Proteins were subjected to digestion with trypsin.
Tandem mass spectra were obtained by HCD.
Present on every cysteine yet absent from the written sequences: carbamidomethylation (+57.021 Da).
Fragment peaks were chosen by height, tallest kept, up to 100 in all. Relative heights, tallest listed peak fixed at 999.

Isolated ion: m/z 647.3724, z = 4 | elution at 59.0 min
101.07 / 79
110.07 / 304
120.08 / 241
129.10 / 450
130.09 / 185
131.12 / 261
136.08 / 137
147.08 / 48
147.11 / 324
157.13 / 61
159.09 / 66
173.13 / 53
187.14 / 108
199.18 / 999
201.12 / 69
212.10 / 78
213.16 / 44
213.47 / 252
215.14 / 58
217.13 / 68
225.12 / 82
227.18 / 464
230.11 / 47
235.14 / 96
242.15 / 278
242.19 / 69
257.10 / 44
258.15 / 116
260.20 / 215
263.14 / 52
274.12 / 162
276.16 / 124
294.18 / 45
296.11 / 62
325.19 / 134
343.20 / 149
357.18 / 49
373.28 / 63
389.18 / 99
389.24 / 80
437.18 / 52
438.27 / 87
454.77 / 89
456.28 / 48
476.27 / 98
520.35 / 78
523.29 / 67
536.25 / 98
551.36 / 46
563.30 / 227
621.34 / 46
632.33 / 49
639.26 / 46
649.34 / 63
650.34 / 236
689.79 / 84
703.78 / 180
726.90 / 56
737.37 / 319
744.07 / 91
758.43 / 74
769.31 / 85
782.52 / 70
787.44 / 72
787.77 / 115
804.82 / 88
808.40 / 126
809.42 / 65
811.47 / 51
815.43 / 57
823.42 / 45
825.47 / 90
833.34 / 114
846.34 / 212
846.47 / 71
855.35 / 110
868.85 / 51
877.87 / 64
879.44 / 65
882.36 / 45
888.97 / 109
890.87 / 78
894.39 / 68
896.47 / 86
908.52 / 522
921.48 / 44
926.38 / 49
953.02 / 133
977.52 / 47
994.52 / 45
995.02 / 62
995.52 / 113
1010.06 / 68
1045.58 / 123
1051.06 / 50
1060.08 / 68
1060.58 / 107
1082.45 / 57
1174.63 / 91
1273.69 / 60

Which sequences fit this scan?
ILLQTIKFDLQVEHPYQFLLK - 0.99

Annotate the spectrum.
147.11 (y1); 260.20 (y2); 373.28 (y3); 187.14 (y3^2+); 520.35 (y4); 811.47 (y6); 908.52 (y7); 454.77 (y7^2+); 1045.58 (y8); 523.29 (y8^2+); 1174.63 (y9); 1273.69 (y10); 815.43 (y13^2+); 888.97 (y14^2+); 953.02 (y15^2+); 1060.08 (y17^2+); 787.44 (y19^3+); 227.18 (b2); 129.10 (y1-H2O); 130.09 (y1-NH3); 242.19 (y2-H2O); 551.36 (b5-H2O); 199.18 (a2); 325.19 (internal LQT-H2O); 343.20 (internal LQT); 357.18 (internal DLQ); 389.18 (internal PYQ); 456.28 (internal LLQT); 536.25 (internal PYQF); 649.34 (internal PYQFL); 101.07 (immonium Q); 110.07 (immonium H); 120.08 (immonium F); 136.08 (immonium Y); 787.77 (y19^3+ M+1); 1060.58 (y17^2+ M+1)

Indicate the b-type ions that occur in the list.
b2.

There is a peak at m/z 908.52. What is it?
The signal at m/z 908.52 is annotated y7: the last 7 residues (PYQFLLK), charge 1+.